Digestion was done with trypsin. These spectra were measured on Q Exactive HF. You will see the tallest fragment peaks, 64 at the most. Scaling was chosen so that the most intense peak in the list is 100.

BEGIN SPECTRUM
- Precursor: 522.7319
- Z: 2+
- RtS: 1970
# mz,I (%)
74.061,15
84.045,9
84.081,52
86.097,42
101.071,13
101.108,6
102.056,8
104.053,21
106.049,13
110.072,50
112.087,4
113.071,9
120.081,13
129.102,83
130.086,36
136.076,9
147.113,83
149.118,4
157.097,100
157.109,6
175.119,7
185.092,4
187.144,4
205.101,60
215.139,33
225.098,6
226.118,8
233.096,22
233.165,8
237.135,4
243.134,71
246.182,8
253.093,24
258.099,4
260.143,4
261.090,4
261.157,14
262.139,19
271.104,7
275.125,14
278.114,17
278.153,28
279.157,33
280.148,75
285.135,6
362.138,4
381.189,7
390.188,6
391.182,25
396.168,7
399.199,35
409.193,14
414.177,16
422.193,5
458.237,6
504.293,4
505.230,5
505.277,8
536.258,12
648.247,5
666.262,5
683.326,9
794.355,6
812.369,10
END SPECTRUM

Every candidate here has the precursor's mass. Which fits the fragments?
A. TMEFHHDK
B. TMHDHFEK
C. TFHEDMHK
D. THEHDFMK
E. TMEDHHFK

Chosen: A (TMEFHHDK). Matching the b and y ions to the spectrum gives 8 for A, 3 for B, 1 for C, 2 for D and 5 for E.

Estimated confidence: 99%
Peak labels: [(74.061, "a1"), (84.045, "imm. E-H2O"), (84.081, "imm. K-NH3"), (101.108, "imm. K"), (102.056, "imm. E"), (104.053, "imm. M"), (110.072, "imm. H"), (120.081, "imm. F"), (129.102, "y1-H2O"), (130.086, "y1-NH3"), (147.113, "y1"), (205.101, "a2"), (233.096, "b2"), (262.139, "y2"), (362.138, "b3"), (381.189, "y3-H2O"), (396.168, "int. EFH-H2O"), (399.199, "y3"), (414.177, "int. EFH"), (422.193, "int. FHH"), (536.258, "y4"), (683.326, "y5"), (794.355, "y6-H2O"), (812.369, "y6")]